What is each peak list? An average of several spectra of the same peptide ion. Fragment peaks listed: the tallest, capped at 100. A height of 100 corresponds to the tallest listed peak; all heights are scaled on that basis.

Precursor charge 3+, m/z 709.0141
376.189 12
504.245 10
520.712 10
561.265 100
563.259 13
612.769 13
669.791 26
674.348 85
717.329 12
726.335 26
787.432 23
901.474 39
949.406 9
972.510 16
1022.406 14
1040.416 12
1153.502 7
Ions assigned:
ion	m/z
y4	376.189
y5	504.245
b10^2	520.712
y6	561.265
b12^2	612.769
b13^2	669.791
y7	674.348
b14-H2O^2	717.329
b14^2	726.335
y8	787.432
y9	901.474
y10	972.510
b10-H2O	1022.406
b10	1040.416
b11	1153.502
Sequence: EGPMVHTGAC[Carbamidomethyl]IANLLGQGGSR, good, 90%
Mods: carbamidomethylation on C10
Formula: C87H145N29O29S2
Monoisotopic mass: 2124.0204 Da
Backbone bonds with an ion: 8 of 20
Order not fixed by the main ion series: E1-C10, G18-R21

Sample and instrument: The sample was taken from Zea mays. The fragments were produced by CID.